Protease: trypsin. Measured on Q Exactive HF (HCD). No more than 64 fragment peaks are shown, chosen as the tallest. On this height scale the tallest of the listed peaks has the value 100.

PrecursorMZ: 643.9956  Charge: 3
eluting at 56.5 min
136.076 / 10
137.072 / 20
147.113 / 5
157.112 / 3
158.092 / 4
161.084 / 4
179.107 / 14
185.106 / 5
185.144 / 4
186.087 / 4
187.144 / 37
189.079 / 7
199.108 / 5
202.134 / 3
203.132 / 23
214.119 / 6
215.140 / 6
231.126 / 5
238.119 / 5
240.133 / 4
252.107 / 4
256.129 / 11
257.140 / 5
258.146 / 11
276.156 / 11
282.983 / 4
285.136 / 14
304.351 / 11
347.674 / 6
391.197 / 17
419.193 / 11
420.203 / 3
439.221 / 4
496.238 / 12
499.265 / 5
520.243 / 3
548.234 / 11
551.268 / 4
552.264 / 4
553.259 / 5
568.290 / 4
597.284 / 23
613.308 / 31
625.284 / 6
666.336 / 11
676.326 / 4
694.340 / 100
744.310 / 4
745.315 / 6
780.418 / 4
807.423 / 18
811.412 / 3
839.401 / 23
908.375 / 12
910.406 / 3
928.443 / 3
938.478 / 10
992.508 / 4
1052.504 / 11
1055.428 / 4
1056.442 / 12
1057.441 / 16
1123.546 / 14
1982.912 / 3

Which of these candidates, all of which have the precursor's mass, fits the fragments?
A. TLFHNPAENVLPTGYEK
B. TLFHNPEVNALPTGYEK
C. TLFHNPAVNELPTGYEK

TLFHNPEVNALPTGYEK, candidate B.

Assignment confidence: 0.99
Peak labels: 136.08 is Imm-Y | 147.11 is y(1) | 158.09 is NA-CO internal | 186.09 is NA internal | 187.14 is a(2) | 199.11 is PT internal | 214.12 is VN internal | 215.14 is b(2) | 238.12 is PTG-H2O internal | 252.11 is HN internal | 256.13 is PTG internal | 257.14 is FH-CO internal | 258.15 is y(2)-H2O | 276.16 is y(2) | 285.14 is FH internal | 347.67 is y(6)^2 | 419.19 is PTGY internal | 420.20 is b(7)^2 | 439.22 is y(3) | 496.24 is y(4) | 499.27 is b(4) | 548.23 is PTGYE internal | 597.28 is y(5) | 613.31 is b(5) | 676.33 is y(6)-H2O | 694.34 is y(6) | 807.42 is y(7) | 811.41 is a(7) | 839.40 is b(7) | 938.48 is b(8) | 992.51 is y(9) | 1052.50 is b(9) | 1123.55 is b(10)